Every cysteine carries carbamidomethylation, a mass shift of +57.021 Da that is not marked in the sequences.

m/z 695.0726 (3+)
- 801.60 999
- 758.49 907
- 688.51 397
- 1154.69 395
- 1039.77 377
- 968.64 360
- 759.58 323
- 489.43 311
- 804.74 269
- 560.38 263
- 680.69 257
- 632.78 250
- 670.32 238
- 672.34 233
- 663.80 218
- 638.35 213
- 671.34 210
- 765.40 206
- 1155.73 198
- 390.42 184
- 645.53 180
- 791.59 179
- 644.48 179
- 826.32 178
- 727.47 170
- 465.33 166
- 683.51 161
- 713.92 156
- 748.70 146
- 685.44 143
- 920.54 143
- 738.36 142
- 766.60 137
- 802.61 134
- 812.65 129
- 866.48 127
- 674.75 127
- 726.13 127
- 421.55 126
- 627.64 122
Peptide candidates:
- FREVILPLADKLGAAVGASR (99%)
Mods: none
Formula: C94H159N27O26
Theoretical neutral mass: 2082.1950 Da
Precursor mass error: +0.5 ppm
Matched intensity: 57%
Cleavages seen: 10 of 19
Peak annotations: {"390.42": "y4", "465.33": "y10^2", "489.43": "y5", "560.38": "y6", "645.53": "b5", "663.80": "y14^2", "688.51": "y8", "758.49": "b6", "759.58": "b6 13C", "801.60": "y9", "802.61": "y9 13C", "826.32": "y17^2", "968.64": "b8 or y19^2", "1039.77": "b9", "1154.69": "b10", "1155.73": "b10 13C"}

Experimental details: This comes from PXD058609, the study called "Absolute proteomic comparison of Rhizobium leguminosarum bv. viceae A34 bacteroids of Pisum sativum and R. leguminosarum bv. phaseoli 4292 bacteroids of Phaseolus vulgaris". Digestion of the proteins employed trypsin. Fragment spectra were generated by CID and measured on LTQ Orbitrap. Fragment m/z values are accurate only to about 0.5.